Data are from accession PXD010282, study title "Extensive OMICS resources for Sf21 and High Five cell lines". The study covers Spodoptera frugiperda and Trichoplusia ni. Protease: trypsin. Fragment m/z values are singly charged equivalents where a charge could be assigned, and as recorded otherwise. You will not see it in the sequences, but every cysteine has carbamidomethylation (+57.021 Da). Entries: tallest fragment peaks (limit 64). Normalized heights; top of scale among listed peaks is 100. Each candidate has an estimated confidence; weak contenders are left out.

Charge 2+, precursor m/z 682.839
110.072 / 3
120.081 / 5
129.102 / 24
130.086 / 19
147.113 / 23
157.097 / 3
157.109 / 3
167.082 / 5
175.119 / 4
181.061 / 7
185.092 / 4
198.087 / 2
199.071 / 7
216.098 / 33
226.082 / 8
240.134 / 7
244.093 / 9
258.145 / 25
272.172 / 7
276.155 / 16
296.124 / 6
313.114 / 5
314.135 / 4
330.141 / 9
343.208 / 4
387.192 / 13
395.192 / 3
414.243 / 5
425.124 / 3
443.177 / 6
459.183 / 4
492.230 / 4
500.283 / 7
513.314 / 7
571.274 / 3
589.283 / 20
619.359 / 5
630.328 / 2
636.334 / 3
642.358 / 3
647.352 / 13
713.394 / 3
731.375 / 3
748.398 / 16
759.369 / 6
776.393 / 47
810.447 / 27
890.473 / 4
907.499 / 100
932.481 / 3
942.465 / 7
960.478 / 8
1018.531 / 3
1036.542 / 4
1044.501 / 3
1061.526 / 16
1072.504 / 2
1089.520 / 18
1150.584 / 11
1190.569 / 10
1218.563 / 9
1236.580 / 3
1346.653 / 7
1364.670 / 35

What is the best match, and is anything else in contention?
  RTEIFEPSEEK (99%)

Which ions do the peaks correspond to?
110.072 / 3 unknown
120.081 / 5 immonium F
129.102 / 24 y1-18
130.086 / 19 y1-17
147.113 / 23 y1
157.097 / 3 unknown
157.109 / 3 unknown
167.082 / 5 unknown
175.119 / 4 unknown
181.061 / 7 unknown
185.092 / 4 unknown
198.087 / 2 unknown
199.071 / 7 unknown
216.098 / 33 unknown
226.082 / 8 unknown
240.134 / 7 unknown
244.093 / 9 unknown
258.145 / 25 y2-18
272.172 / 7 unknown
276.155 / 16 y2
296.124 / 6 int. EPS-18
313.114 / 5 unknown
314.135 / 4 int. EPS
330.141 / 9 unknown
343.208 / 4 unknown
387.192 / 13 unknown
395.192 / 3 unknown
414.243 / 5 unknown
425.124 / 3 unknown
443.177 / 6 int. EPSE
459.183 / 4 unknown
492.230 / 4 y4
500.283 / 7 b4
513.314 / 7 unknown
571.274 / 3 y5-18
589.283 / 20 y5
619.359 / 5 a5
630.328 / 2 b5-17
636.334 / 3 unknown
642.358 / 3 unknown
647.352 / 13 b5
713.394 / 3 unknown
731.375 / 3 unknown
748.398 / 16 a6
759.369 / 6 b6-17
776.393 / 47 b6
810.447 / 27 unknown
890.473 / 4 unknown
907.499 / 100 unknown
932.481 / 3 a8
942.465 / 7 b8-18
960.478 / 8 b8
1018.531 / 3 unknown
1036.542 / 4 unknown
1044.501 / 3 unknown
1061.526 / 16 a9
1072.504 / 2 b9-17
1089.520 / 18 b9
1150.584 / 11 unknown
1190.569 / 10 a10
1218.563 / 9 b10
1236.580 / 3 unknown
1346.653 / 7 unknown
1364.670 / 35 p

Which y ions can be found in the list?
y1, y2, y4 and y5.

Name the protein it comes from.
RWD domain-containing protein 2B (LOC118263241, A0A9R0EG77, Spodoptera frugiperda), residues 230 to 240.